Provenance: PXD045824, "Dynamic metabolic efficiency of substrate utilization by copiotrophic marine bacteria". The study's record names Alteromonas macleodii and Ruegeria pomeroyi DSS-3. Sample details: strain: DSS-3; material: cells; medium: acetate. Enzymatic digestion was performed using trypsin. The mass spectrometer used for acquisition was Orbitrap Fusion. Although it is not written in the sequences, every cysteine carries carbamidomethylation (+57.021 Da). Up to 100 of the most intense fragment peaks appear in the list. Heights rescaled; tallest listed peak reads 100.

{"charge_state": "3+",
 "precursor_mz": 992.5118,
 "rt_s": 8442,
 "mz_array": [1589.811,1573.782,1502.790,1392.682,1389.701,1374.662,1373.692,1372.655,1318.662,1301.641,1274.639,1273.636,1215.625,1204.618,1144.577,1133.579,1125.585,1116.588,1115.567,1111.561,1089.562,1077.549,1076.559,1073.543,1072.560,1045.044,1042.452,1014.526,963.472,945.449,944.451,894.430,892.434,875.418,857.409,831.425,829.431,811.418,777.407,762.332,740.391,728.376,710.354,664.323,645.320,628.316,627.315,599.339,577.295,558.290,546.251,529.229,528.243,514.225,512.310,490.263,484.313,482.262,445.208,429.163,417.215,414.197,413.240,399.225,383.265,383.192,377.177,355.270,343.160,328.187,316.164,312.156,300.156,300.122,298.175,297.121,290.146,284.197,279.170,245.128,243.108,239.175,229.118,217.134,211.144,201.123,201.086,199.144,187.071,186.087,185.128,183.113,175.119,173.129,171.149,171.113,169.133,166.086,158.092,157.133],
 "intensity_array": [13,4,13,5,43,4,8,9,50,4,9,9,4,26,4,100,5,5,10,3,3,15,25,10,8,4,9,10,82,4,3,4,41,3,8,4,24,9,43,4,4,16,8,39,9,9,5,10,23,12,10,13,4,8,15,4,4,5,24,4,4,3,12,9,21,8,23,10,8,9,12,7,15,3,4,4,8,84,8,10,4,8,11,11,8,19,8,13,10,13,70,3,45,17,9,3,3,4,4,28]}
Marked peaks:
y1: 175.119
y2: 290.146
y3: 377.177
y4: 490.263
y5: 577.295
y6: 664.323
y7: 777.407
y8: 892.434
y9: 963.472
y10: 1076.559
y11: 1133.579
y12: 1204.618
y13: 1318.662
y14: 1389.701
y15: 1502.790
y16: 1589.811
b2: 185.128
b3: 284.197
b4: 383.265
b5: 512.310
b6: 599.339
b7: 728.376
b8: 829.431
b10: 1073.543
b11: 1144.577
b12: 1273.636
y1-NH3: 158.092
y8-NH3: 875.418
y11-H2O: 1115.567
y11-H2O++: 558.290
y13-NH3: 1301.641
y14-NH3: 1372.655
b8-H2O: 811.418
a2: 157.133
a4: 355.270
a5: 484.313
a11: 1116.588
internal GI: 171.113
internal VV-CO: 171.149
internal LS-CO: 173.129
internal LS-H2O: 183.113
internal AN: 186.087
internal AD: 187.071
internal VV: 199.144
internal AE: 201.086
internal LS: 201.123
internal PF-CO: 217.134
internal VE: 229.118
internal NAG: 243.108
internal PF: 245.128
internal IAD: 300.156
internal PFA: 316.164
internal VVE: 328.187
internal IADI: 413.240
internal TPFA: 417.215
internal PFAE: 445.208
internal PFAELS: 645.320
b12 isotope: 1274.639
Assignment: AIVVESETPFAELSIANAGIADISSLSDR
Conf.: 0.99
Alternatives: nothing close
PTMs: none
Formula: C129H211N33O47
Bonds covered: 26 of 28
From protein: Bacterial type II/III secretion system protein (SPO3087, Q5LNW6)
Position in protein: 55-83
Taxon: Ruegeria pomeroyi
Precursor neutral mass: 2974.514 Da